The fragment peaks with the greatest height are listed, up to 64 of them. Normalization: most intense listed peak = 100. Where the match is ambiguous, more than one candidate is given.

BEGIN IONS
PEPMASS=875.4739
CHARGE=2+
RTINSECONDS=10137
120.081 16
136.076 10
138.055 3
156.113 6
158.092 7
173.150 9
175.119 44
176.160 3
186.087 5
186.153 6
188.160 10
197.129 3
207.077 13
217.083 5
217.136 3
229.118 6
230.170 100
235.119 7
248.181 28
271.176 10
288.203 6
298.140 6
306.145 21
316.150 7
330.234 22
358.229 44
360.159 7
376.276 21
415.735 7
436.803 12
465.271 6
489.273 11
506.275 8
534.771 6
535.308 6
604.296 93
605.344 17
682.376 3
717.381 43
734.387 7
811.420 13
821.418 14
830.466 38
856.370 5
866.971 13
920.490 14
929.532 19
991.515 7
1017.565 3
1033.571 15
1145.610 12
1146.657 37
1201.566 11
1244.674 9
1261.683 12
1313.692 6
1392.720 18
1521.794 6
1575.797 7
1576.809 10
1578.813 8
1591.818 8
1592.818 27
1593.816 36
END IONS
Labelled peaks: y1 +R = 175.119, y2 +I = 288.203, y4 +SM = 506.275, y5 +V = 605.344, y6 +E = 734.387, y7 +S = 821.418, y8 +V = 920.490, y9 +I = 1033.571, y10 +I = 1146.657, y11 +D = 1261.683, y12 +M = 1392.720, b1 +[TMT6plex]-Q = 358.229, b2 +M = 489.273, b3 +D = 604.296, b4 +I = 717.381, b5 +I = 830.466, b6 +V = 929.532, b8 +SE = 1145.610, b9 +V = 1244.674, y1-NH3 = 158.092, y2-NH3 = 271.176, b10-H2O = 1313.692, a1 = 330.234, p-NH3²⁺ = 866.971, int SE = 217.083, int DI = 229.118, int VSE-H2O = 298.140, int VSE = 316.150, int MDI = 360.159, whole tag = 230.170
Interpretation: [TMT6plex]-QMDIIVSEVSMIR
Probability: 99%
PTMs: a TMT 6/10/11-plex tag on the N-terminus
Elemental formula: C72[13C]4H133N18[15N]O23S2
Calculated monoisotopic mass: 1748.9368 Da
Mass error: -2.0 ppm
Bond coverage: 11 of 12
Protein match: DNA-directed RNA polymerase II subunit RPB2 (POLR2B, P30876)
Species: Homo sapiens

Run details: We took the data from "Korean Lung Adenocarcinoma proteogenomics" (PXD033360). The sample analysed here came from Homo sapiens. Conditions of this sample: material: lung tissue; clinical group: never-smoker lung adenocarcinoma without EGFR or ALK alteration; extract: tryptic peptides, high-pH reversed-phase fraction, global proteome; fraction: 20. Protease used: trypsin. Instrument and fragmentation method: Q Exactive, HCD.